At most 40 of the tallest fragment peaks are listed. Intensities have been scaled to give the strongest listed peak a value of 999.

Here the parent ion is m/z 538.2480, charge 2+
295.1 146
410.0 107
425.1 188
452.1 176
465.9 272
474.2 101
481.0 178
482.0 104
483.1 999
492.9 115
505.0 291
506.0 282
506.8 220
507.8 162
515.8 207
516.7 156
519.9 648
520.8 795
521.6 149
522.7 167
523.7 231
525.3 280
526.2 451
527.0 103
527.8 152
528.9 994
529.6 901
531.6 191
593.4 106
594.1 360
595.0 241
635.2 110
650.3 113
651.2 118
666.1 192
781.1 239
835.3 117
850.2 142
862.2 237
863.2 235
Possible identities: {"M(ox)FDAGLYSR": "very high"}
Mods: oxidation on M1 | Chemical formula: C47H70N12O15S | Intensity explained: 26% | Bond coverage: 4 of 8 | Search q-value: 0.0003 | Source protein: Delta(24)-sterol reductase (KP509_26G014100, A0A8T2RIK9) | Location: 512-520 | Protein's organism: Ceratopteris richardii | Order not fixed by the main ion series: M1-F2, G5-L6, Y7-R9
Peak identities:
425.1  y3+ +YSR
666.1  y6+ +AGL
781.1  y7+ +D
295.1  b2+ +M(ox)F
410.0  b3+ +D
481.0  b4+ +A
651.2  b6+ +GL
519.9  b5-H2O+
528.9  prec-H2O++

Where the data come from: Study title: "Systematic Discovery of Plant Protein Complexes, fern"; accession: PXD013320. The material is from Ceratopteris richardii. Proteins were subjected to digestion with trypsin. MS used: Orbitrap Fusion. Fragments were measured at unit resolution, so match them within 0.5 m/z.